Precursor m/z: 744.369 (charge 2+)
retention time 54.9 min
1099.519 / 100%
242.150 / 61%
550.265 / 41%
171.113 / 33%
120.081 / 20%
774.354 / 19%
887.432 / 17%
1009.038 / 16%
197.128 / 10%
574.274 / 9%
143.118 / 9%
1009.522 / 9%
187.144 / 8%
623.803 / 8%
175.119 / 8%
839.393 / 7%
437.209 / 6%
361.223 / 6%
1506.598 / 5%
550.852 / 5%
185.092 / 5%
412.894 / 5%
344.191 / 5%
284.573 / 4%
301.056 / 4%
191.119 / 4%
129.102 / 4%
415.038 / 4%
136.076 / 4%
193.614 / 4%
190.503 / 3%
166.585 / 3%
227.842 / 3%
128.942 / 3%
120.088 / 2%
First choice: GLAFPDLAEHFDR, probability 99%
Intensity explained: 71% | Protein's organism: Homo sapiens | Neutral mass: 1486.723 Da | Order not fixed by the main ion series: G1-L2, P5-D6, A8-E9, H10-D12
Annotation: {"175.119": "y1", "574.274": "y4", "774.354": "y6", "887.432": "y7", "1099.519": "y9", "550.265": "y9^2", "623.803": "y10^2", "171.113": "b2", "242.150": "b3", "143.118": "a2", "120.081": "Imm-F"}

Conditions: Sample origin: Homo sapiens. Fragmentation = HCD.